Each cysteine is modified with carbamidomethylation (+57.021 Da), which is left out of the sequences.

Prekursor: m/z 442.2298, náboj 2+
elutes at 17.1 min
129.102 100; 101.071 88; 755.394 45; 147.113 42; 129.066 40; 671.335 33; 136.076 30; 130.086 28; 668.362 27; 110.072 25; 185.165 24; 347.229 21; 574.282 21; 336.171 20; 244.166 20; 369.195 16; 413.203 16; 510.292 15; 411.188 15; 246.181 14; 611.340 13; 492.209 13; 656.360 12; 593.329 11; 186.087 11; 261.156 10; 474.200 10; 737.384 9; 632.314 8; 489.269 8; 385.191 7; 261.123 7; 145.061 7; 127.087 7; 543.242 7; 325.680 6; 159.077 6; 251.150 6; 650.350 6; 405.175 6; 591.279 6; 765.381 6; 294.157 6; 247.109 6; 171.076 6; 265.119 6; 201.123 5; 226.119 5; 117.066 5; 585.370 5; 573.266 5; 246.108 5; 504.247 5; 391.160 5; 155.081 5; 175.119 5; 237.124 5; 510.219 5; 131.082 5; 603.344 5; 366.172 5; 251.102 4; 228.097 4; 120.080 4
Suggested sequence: GASGTYTVK [99%]
Calculated mass: 882.4447 Da
Precursor error: +0.4 ppm
Backbone bonds with an ion: 7 of 8
Observed mass: 882.445 Da
Order taken from the database: G1-A2
Annotation:
ion	m/z
y1+	147.113
y2+	246.181
y3+	347.229
y4+	510.292
y5+	611.340
y6+	668.362
y7+	755.394
b2+	129.066
y1-H2O+	129.102
y1-NH3+	130.086
y5-H2O+	593.329
y6-H2O+	650.350
y6-H2O++	325.680
y7-H2O+	737.384
y7-H2O++	369.195
a2+	101.071
int(SG-CO)	117.066
int(AS-CO)	131.082
int(SG)	145.061
int(AS)	159.077
int(TV)	201.123
int(SGT-H2O)	228.097
int(TY-CO)	237.124
int(SGT)	246.108
int(TY-H2O)	247.109
int(TY)	265.119
imm(Y)	136.076

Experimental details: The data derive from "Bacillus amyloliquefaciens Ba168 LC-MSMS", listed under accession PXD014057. Sample from Bacillus amyloliquefaciens. Proteins were subjected to digestion with trypsin. The instrument in this experiment was Q Exactive.